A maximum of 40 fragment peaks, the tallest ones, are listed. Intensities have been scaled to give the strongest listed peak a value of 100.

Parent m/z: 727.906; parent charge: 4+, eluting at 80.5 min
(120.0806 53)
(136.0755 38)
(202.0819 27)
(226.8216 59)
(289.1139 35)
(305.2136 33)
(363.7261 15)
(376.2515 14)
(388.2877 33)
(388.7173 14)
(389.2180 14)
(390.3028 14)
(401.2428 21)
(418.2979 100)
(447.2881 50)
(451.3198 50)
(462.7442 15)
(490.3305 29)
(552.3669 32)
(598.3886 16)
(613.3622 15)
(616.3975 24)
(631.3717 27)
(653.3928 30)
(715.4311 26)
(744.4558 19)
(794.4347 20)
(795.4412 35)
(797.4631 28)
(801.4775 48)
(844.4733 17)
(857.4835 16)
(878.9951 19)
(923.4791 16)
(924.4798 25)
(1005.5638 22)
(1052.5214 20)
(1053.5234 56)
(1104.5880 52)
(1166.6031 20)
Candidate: [+304.2071]-LPTQGFGFYGK[+304.2071]PYEYTK[+304.2071]
Posterior probability: 99%
Calculated mass: 2907.5993 Da | Explained intensity: 54% | Backbone bonds with an ion: 12 of 16 | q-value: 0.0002 | Taxon: Bdellovibrio bacteriovorus | Order taken from the database: P2-T3, F6-G7, G10-K11, P12-Y13
Matched peaks:
120.0806 immonium F
136.0755 immonium Y
305.2136 intact tag
390.3028 a1
418.2979 b1
451.3198 y1
490.3305 int. GK[+304.2071]
552.3669 y2
598.3886 b3-H2O
616.3975 b3
653.3928 int. YGK[+304.2071]
715.4311 y3
744.4558 b4
797.4631 y8²⁺
801.4775 b5
844.4733 y4
878.9951 y9²⁺
1005.5638 b7
1104.5880 y6

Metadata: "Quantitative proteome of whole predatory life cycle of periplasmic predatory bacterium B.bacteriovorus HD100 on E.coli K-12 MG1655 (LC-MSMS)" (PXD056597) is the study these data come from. Sample organism: Bdellovibrio bacteriovorus HD100. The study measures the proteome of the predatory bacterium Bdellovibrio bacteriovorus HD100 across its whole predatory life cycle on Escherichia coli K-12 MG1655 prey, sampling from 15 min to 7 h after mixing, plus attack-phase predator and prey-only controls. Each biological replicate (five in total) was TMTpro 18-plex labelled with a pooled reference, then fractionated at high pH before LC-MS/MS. Sample details: strain: HD100 and K-12 MG1655; material: cell pellet; genotype: wild type; medium: Ca/HEPES buffer. Enzymatic digestion was performed using trypsin. The mass spectrometer used for acquisition was Orbitrap Fusion Lumos.